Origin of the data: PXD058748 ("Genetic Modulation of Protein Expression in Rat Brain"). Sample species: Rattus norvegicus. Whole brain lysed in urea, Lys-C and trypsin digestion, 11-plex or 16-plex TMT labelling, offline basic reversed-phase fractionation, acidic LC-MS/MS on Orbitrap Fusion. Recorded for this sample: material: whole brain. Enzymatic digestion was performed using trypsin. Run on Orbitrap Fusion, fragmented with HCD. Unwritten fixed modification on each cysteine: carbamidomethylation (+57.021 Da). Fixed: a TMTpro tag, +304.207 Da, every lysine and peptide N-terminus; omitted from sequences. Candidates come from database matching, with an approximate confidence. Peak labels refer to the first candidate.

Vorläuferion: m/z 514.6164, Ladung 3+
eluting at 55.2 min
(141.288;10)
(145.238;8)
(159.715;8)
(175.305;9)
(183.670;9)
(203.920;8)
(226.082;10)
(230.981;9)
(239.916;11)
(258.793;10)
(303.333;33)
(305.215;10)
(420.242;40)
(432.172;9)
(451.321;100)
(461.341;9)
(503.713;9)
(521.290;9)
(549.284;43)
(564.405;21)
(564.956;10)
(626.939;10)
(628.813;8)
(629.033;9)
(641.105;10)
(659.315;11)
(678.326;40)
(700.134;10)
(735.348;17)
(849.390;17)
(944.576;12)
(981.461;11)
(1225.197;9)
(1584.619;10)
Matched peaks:
y1+ +K 451.32
y2+ +I 564.41
b1+ +D 420.24
b2+ +E 549.28
b3+ +E 678.33
b4+ +G 735.35
b5+ +N 849.39
a2+ 521.29
whole tag 305.22
Best candidate: DEEGNEIK
Confidence: 0.99
Precursor mass error: +2.8 ppm
Explained intensity: 53%
Cleavages seen: 7 of 7
Protein: RNA polymerase-associated protein LEO1 (Leo1, Q641X2)
Measured neutral mass: 1540.827 Da